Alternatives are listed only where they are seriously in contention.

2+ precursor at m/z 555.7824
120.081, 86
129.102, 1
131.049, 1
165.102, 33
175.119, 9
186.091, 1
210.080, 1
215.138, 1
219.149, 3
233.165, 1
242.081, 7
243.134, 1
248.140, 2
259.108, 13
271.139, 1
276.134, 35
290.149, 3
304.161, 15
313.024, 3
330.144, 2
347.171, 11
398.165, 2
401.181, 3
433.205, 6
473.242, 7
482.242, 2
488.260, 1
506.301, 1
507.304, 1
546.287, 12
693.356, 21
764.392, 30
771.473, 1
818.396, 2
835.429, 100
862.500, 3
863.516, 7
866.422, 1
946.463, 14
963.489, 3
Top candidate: FQAAFLEER (99%)
Mods: none | Elemental formula: C51H75N13O15 | Intensity explained: 84% | Bond coverage: 8 of 8 | Order not fixed by the main ion series: none
Annotation:
  120.081 imm. F
  175.119 y1
  215.138 LE-28 internal
  243.134 LE internal
  248.140 a2
  259.108 b2-17
  271.139 QAA internal
  276.134 b2
  290.149 AAF internal
  304.161 y2
  330.144 b3-17
  347.171 b3
  401.181 b4-17
  433.205 y3
  473.242 y8-18(2+)
  546.287 y4
  693.356 y5
  764.392 y6
  818.396 y7-17
  835.429 y7
  946.463 y8-17
  963.489 y8

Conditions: Organism of origin: Homo sapiens. Ion dissociation was performed by HCD.